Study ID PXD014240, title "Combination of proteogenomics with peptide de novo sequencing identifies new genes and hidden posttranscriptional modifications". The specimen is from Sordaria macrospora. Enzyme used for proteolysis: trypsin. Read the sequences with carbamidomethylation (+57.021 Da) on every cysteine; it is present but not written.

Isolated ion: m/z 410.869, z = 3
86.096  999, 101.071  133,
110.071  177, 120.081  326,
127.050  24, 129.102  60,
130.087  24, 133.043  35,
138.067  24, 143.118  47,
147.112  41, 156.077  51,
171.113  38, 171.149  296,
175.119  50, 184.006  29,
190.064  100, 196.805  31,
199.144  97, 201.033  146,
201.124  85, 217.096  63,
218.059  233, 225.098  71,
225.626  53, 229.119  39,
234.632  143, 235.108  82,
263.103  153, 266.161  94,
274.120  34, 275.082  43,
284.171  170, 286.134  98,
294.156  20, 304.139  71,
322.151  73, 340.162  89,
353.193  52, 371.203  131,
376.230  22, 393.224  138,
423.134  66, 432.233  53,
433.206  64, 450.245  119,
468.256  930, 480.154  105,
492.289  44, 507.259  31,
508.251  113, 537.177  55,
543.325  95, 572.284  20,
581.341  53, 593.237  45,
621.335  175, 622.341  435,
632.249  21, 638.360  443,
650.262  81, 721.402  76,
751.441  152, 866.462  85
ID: GCFDIGLPSHK
Match probability: 99%
Mods: only the fixed ones
Elemental formula: C54H83N15O16S
Monoisotopic mass: 1229.5863 Da
Protein: UDP-N-acetylglucosamine diphosphorylase (SMACR_12608, A0A8S9A7S6)
Organism: Sordaria macrospora
Observed mass: 1229.585 Da
Peak annotations:
86.096  999 imm. L/I, 101.071  133 ?,
110.071  177 imm. H, 120.081  326 imm. F,
127.050  24 ?, 129.102  60 y1-H2O+,
130.087  24 y1-NH3+, 133.043  35 imm. C(cam),
138.067  24 ?, 143.118  47 IG-CO internal,
147.112  41 y1+, 156.077  51 ?,
171.113  38 IG internal, 171.149  296 ?,
175.119  50 ?, 184.006  29 ?,
190.064  100 a2+, 196.805  31 ?,
199.144  97 ?, 201.033  146 ?,
201.124  85 DI-CO internal, 217.096  63 ?,
218.059  233 b2+, 225.098  71 SH internal,
225.626  53 y4-H2O++, 229.119  39 DI internal,
234.632  143 y4++, 235.108  82 FD-CO internal,
263.103  153 FD internal, 266.161  94 y2-H2O+,
274.120  34 ?, 275.082  43 ?,
284.171  170 y2+, 286.134  98 ?,
294.156  20 ?, 304.139  71 PSH-H2O internal,
322.151  73 PSH internal, 340.162  89 ?,
353.193  52 y3-H2O+, 371.203  131 y3+,
376.230  22 y7++, 393.224  138 ?,
423.134  66 CFD internal, 432.233  53 ?,
433.206  64 FDIG internal, 450.245  119 y4-H2O+,
468.256  930 y4+, 480.154  105 b4+,
492.289  44 ?, 507.259  31 ?,
508.251  113 ?, 537.177  55 ?,
543.325  95 ?, 572.284  20 ?,
581.341  53 y5+, 593.237  45 b5+,
621.335  175 y6-NH3+, 622.341  435 ?,
632.249  21 b6-H2O+, 638.360  443 y6+,
650.262  81 b6+, 721.402  76 ?,
751.441  152 y7+, 866.462  85 y8+